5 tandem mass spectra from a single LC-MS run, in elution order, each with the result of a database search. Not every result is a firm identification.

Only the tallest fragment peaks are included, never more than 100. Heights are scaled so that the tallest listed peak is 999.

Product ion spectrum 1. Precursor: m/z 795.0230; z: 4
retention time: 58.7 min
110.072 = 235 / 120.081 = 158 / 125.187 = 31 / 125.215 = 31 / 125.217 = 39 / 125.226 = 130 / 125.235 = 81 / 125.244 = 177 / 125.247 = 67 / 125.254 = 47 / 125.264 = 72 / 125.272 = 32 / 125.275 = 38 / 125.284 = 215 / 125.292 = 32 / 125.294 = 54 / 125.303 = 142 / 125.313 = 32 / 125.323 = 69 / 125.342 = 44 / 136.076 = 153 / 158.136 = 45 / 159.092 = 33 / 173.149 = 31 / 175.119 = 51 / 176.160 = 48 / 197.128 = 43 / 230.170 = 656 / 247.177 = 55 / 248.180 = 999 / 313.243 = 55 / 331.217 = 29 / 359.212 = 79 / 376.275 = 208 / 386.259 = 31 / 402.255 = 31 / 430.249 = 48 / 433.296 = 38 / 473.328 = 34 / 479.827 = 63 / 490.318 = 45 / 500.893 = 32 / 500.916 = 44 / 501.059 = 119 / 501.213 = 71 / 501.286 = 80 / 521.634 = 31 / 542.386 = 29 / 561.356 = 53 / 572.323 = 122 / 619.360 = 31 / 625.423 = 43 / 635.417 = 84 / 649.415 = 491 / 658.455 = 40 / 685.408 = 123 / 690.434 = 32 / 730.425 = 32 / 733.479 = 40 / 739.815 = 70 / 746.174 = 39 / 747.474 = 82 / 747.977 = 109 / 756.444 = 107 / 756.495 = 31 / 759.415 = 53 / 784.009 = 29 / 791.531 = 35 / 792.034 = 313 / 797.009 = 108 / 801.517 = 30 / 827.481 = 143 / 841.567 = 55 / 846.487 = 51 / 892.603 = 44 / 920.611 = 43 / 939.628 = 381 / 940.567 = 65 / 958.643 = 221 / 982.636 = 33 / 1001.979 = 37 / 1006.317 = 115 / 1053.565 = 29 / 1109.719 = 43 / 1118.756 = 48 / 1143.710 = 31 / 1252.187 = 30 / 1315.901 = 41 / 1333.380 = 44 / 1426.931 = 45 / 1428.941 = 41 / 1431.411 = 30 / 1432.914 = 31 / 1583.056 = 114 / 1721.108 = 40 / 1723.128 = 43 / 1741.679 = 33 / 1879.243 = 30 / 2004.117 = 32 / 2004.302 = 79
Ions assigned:
376.275 y1
958.643 y4
479.827 y4++
1315.901 y5
658.455 y5++
1583.056 y8
792.034 y8++
841.567 y9++
939.628 y11++
359.212 b1
430.249 b2
501.286 b3
572.323 b4
685.408 b5
756.444 b6
827.481 b7
940.567 b8
649.415 b9++
747.474 b11++
797.009 b12++
739.815 b16+++
331.217 a1
402.255 a2
542.386 internal ALK[+229.1629]
625.423 internal PAVK[+229.1629]
230.170 cleaved tag
747.977 b11++ M+1
Call: [+229.1629]-EAAALAALK[+229.1629]PVVPAVK[+229.1629]PQK[+229.1629]K[+229.1629] at M+2 - 99%
Mods: a TMT 6/10/11-plex tag on the N-terminus, a TMT 6/10/11-plex tag on K9, a TMT 6/10/11-plex tag on K16, a TMT 6/10/11-plex tag on K19 and a TMT 6/10/11-plex tag on K20
Protein's organism: Gadus morhua

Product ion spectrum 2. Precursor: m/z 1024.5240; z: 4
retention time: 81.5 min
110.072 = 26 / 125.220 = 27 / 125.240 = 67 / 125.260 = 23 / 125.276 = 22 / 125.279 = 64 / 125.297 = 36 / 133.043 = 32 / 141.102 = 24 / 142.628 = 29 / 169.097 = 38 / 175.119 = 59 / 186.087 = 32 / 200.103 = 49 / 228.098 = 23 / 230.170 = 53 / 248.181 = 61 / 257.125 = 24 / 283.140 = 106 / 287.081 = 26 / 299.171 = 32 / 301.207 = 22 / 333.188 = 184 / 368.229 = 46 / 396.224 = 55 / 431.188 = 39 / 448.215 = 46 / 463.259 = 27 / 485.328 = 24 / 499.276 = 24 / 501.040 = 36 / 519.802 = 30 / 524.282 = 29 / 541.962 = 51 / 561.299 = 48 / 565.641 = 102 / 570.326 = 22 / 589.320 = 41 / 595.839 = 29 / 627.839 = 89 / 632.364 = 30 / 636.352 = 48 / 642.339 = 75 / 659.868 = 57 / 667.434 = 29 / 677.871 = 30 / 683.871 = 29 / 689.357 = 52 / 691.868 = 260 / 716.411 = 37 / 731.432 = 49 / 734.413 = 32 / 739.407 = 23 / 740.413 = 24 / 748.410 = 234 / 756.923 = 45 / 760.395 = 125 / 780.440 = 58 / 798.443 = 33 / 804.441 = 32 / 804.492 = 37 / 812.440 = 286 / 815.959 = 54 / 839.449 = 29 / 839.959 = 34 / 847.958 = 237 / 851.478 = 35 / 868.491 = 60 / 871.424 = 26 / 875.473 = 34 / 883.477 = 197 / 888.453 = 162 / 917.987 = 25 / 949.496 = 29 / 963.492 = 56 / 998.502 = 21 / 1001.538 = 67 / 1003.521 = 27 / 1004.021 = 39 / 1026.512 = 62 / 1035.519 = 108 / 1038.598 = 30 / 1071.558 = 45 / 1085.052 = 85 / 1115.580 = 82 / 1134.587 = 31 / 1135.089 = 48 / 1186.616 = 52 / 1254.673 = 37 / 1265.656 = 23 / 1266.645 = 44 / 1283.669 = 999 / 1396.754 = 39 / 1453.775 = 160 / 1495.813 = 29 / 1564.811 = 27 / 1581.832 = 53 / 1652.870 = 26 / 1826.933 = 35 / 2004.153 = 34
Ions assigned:
175.119 y1
333.188 y3
448.215 y4
561.299 y5
689.357 y6
760.395 y7
888.453 y8
1001.538 y9
1115.580 y10
1186.616 y11
1283.669 y12
642.339 y12++
1396.754 y13
1453.775 y14
1581.832 y15
1652.870 y16
1826.933 y18
301.207 b1
485.328 b3
632.364 b4
731.432 b5
868.491 b6
463.259 b7++
1038.598 b8
519.802 b8++
570.326 b9++
1254.673 b10
627.839 b10++
691.868 b11++
1495.813 b12
748.410 b12++
812.440 b13++
847.958 b14++
883.477 b15++
963.492 b16++
1035.519 b18++
1085.052 b19++
1134.587 b20++
431.188 y4-NH3
871.424 y8-NH3
1265.656 y12-H2O
1266.645 y12-NH3
1564.811 y15-NH3
667.434 b5-CH4SO
804.492 b6-CH4SO
739.407 b12-H2O++
839.449 b14-NH3++
998.502 b17-NH3++
1026.512 b18-H2O++
141.102 internal PA-CO
169.097 internal PA
186.087 internal QG
200.103 internal QA
257.125 internal AQG
283.140 internal PAN
299.171 internal QGL
396.224 internal QGLP
524.282 internal PANIQ
110.072 Imm-H
133.043 Imm-C(cam)
230.170 cleaved tag
1135.089 b20++ M+1
Call: [+229.1629]-ALAM[+15.9949]VHGLTDQLQAAC[+57.0215]SGVVSSAQGLPANIQAQLDSAR at M+1 - 60% / [+229.1629]-ALAM[+15.9949]VHGLTDQLQAAC[+57.0215]SGVVSSAQ[+0.9840]GLPANIQAQLDSAR - 30%
The 1 Da shift has two readings: isotope or deamidation.
Protein's organism: Gadus morhua

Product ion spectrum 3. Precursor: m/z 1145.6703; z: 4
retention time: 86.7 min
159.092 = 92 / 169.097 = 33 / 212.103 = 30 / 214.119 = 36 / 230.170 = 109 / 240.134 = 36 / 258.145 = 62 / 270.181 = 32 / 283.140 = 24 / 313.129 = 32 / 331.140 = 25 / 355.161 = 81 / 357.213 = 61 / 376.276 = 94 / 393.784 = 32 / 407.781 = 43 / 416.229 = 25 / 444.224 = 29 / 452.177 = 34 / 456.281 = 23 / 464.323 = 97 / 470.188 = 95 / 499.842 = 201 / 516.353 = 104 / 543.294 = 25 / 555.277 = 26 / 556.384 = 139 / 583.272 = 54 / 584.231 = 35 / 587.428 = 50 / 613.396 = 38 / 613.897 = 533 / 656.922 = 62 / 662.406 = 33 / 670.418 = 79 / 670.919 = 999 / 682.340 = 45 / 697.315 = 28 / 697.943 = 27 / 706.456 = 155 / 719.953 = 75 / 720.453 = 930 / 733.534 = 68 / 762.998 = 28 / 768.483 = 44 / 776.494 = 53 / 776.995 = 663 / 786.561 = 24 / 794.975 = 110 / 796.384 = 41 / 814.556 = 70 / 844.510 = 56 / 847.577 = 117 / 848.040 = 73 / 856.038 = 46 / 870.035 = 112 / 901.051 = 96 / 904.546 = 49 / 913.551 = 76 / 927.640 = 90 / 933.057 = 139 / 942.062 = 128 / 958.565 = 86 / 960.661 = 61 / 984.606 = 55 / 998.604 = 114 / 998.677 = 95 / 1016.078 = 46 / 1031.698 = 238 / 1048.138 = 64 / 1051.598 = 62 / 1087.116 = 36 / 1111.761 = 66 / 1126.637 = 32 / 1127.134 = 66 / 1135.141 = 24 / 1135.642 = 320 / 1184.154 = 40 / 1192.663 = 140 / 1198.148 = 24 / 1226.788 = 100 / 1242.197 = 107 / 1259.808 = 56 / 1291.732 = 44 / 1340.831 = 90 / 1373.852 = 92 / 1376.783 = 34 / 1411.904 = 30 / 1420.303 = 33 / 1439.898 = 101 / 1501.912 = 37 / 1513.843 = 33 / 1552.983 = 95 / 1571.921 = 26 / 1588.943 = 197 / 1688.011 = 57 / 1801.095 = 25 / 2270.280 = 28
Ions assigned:
376.276 y1
733.534 y2
847.577 y3
960.661 y4
1031.698 y5
516.353 y5++
1259.808 y7
1373.852 y8
1501.912 y9
1588.943 y10
794.975 y10++
1688.011 y11
844.510 y11++
1801.095 y12
901.051 y12++
958.565 y13++
1016.078 y14++
1051.598 y15++
1087.116 y16++
2270.280 y17
1135.642 y17++
1192.663 y18++
1242.197 y19++
1291.732 y20++
1376.783 y22++
1420.303 y23++
587.428 b1
814.556 b4
407.781 b4++
927.640 b5
464.323 b5++
998.677 b6
499.842 b6++
1111.761 b7
556.384 b7++
1226.788 b8
613.897 b8++
1340.831 b9
670.919 b9++
1439.898 b10
720.453 b10++
1552.983 b11
776.995 b11++
870.035 b12++
913.551 b13++
942.062 b14++
998.604 b15++
1048.138 b16++
1571.921 y10-NH3
1126.637 y17-H2O++
1127.134 y17-NH3++
1184.154 y18-NH3++
662.406 b9-NH3++
768.483 b11-NH3++
904.546 b13-H2O++
933.057 b14-H2O++
786.561 a4
1411.904 a10
169.097 internal PA
212.103 internal NP
214.119 internal NV
240.134 internal PAA
258.145 internal SGL
270.181 internal GLV
283.140 internal NPA
313.129 internal WSG-H2O
331.140 internal WSG
355.161 internal PAAD
357.213 internal SGLV
444.224 internal LWSG
470.188 internal PAADD
583.272 internal PAADDL
159.092 Imm-W
230.170 cleaved tag
Call: [+229.1629]-K[+229.1629]GGIIAIDNVLWSGLVVNPAADDLVSQNLDALNK[+229.1629]K[+229.1629] at M+2 - 99%
Mods: a TMT 6/10/11-plex tag on the N-terminus, a TMT 6/10/11-plex tag on K1, a TMT 6/10/11-plex tag on K34 and a TMT 6/10/11-plex tag on K35
Protein's organism: Gadus morhua

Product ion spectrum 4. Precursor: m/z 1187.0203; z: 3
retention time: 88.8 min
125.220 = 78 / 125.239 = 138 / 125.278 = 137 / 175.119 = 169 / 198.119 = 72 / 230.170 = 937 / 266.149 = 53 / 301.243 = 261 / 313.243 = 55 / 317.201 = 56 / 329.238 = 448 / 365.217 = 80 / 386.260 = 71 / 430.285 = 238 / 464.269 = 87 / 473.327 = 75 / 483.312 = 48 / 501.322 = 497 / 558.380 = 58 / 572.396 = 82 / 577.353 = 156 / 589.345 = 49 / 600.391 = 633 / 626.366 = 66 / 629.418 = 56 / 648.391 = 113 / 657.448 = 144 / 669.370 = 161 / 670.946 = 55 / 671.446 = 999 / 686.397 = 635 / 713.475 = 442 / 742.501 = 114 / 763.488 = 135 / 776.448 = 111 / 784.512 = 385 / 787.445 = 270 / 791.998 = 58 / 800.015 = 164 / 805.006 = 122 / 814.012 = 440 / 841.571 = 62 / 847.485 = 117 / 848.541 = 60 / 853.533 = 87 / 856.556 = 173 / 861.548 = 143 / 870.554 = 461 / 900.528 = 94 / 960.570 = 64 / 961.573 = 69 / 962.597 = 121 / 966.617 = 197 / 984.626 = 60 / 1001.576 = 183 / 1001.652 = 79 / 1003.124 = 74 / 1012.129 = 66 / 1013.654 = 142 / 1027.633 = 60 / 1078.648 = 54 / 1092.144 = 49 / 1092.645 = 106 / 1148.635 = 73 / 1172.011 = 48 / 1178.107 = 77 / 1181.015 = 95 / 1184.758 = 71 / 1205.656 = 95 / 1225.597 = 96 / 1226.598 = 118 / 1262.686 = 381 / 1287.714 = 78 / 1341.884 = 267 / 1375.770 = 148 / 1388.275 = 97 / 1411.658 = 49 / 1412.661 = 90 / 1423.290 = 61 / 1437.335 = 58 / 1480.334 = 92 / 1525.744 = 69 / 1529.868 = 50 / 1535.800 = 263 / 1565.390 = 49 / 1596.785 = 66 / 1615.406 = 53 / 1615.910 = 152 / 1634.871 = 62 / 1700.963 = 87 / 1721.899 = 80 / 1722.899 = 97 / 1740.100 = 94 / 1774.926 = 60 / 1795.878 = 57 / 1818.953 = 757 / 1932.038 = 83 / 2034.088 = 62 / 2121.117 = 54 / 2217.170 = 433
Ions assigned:
175.119 y1
589.345 y5
686.397 y6
787.445 y7
900.528 y8
1001.576 y9
1148.635 y10
1205.656 y11
1262.686 y12
1375.770 y13
1535.800 y14
1634.871 y15
1721.899 y16
1818.953 y17
1932.038 y18
2217.170 y21
1287.714 y22++
1423.290 y25++
1615.406 y29++
329.238 b1
430.285 b2
501.322 b3
600.391 b4
713.475 b5
784.512 b6
984.626 b8
1341.884 b9
671.446 b9++
763.488 b11++
814.012 b12++
1740.100 b13
870.554 b13++
962.597 b15++
1012.129 b16++
1092.144 b17++
669.370 y6-NH3
483.312 b3-H2O
853.533 b7-H2O
966.617 b8-H2O
805.006 b12-H2O++
861.548 b13-H2O++
1003.124 b16-H2O++
301.243 a1
473.327 a3
572.396 a4
1181.015 precursor-NH3+++
266.149 internal PPA
365.217 internal PPAV
558.380 internal SLK[+229.1629]
629.418 internal ASLK[+229.1629]
230.170 cleaved tag
1092.645 b17++ M+1
1615.910 y29++ M+1
1722.899 y16 M+1
Call: [+229.1629]-VTAVLASLK[+229.1629]PSTLPSVC[+57.0215]LGGFTITPPAVFR at M+1 - 99%
Mods: a TMT 6/10/11-plex tag on the N-terminus, a TMT 6/10/11-plex tag on K9 and carbamidomethylation on C17
Protein's organism: Gadus morhua

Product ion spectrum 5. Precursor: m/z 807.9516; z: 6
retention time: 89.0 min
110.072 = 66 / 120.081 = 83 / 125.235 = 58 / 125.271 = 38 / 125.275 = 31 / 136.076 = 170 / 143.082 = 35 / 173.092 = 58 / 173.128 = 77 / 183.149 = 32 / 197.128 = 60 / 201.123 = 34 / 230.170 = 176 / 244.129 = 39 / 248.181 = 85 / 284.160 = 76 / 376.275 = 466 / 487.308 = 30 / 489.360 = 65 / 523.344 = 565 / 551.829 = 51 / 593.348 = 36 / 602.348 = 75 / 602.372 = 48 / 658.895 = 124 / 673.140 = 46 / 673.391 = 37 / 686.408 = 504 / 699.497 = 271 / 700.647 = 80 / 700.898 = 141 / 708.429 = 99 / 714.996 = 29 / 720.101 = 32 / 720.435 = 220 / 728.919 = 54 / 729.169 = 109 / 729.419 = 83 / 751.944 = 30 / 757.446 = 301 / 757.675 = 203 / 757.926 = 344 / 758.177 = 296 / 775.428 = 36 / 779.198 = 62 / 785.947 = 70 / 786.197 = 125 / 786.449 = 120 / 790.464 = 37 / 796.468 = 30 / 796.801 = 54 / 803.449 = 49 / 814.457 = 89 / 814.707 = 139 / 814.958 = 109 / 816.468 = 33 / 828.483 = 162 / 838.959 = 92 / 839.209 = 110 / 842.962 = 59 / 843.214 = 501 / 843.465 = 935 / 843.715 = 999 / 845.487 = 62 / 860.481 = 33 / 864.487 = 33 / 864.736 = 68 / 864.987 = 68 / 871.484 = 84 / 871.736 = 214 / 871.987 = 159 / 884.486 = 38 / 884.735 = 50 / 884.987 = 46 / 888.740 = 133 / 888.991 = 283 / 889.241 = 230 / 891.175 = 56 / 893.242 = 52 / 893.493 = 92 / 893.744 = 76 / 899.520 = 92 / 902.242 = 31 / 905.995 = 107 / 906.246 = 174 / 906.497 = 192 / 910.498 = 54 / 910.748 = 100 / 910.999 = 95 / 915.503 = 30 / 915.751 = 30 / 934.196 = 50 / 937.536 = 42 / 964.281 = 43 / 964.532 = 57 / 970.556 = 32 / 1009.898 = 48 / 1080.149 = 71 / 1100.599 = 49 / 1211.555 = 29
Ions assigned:
376.275 y1
523.344 y2
686.408 y3
757.446 y4
828.483 y5
899.520 y6
970.556 y7
487.308 b5++
551.829 b6++
602.348 b7++
658.895 b8++
708.429 b9++
751.944 b10++
816.468 b11++
1080.149 b14++
720.435 b14+++
796.468 b16+++
845.487 b17+++
891.175 b18+++
1009.898 b21+++
593.348 b7-H2O++
244.129 internal TAA
110.072 Imm-H
120.081 Imm-F
136.076 Imm-Y
230.170 cleaved tag
796.801 b16+++ M+1
Call: [+229.1629]-GK[+229.1629]ETVETLVSEGLK[+229.1629]PMFHQLDINDLSSITAAAAYFK[+229.1629] at M+2 - 95%
Mods: a TMT 6/10/11-plex tag on the N-terminus, a TMT 6/10/11-plex tag on K2, a TMT 6/10/11-plex tag on K14 and a TMT 6/10/11-plex tag on K36
Protein's organism: Gadus morhua

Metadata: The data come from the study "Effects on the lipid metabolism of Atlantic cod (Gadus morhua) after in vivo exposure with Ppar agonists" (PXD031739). Origin (species): Gadus morhua. Liver lysed in urea, trypsin digested, TMT 10-plex labelled, high-pH reversed-phase fractionated into 8 fractions, 2-hour nano-LC gradient, Q Exactive HF. Sample conditions: material: liver. Peptides were produced with trypsin as the protease. Note that fragmentation was by HCD.